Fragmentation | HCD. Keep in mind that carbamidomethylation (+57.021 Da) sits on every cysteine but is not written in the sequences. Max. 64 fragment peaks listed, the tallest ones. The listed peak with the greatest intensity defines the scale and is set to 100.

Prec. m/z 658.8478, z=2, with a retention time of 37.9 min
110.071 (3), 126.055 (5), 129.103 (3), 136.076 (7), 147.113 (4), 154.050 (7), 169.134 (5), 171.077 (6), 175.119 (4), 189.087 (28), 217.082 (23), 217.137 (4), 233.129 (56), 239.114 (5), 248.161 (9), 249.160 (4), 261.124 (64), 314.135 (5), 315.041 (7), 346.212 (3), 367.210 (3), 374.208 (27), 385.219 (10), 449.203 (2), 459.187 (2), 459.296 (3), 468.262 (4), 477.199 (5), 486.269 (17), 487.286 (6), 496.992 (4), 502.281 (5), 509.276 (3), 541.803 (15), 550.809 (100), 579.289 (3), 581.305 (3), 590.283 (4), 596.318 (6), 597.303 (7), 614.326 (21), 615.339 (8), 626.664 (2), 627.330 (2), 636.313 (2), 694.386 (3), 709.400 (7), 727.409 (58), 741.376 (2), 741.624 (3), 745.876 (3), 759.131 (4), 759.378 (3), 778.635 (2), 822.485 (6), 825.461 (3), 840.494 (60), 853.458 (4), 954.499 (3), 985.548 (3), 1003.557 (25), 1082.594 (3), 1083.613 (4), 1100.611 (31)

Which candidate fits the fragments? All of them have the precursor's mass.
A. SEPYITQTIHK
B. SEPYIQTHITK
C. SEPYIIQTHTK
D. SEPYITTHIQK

Option C. Count the b and y ions that match: 12 for A, 13 for B, 15 for C and 12 for D.

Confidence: very strong, 99%
Ion assignments:
- Imm-H, 110.071
- y1-H2O, 129.103
- Imm-Y, 136.076
- y1, 147.113
- a2, 189.087
- b2, 217.082
- internal PY-CO, 233.129
- internal TH, 239.114
- y2, 248.161
- internal PY, 261.124
- b3, 314.135
- y3-H2O, 367.210
- internal PYI, 374.208
- y3, 385.219
- a4, 449.203
- b4-H2O, 459.187
- b4, 477.199
- y4, 486.269
- y8^2, 502.281
- y9-H2O^2, 541.803
- y9^2, 550.809
- b5, 590.283
- y5-H2O, 596.318
- y5-NH3, 597.303
- y5, 614.326
- y6-H2O, 709.400
- y6, 727.409
- y7-H2O, 822.485
- y7, 840.494
- y8-H2O, 985.548
- y8, 1003.557
- y9-H2O, 1082.594
- y9, 1100.611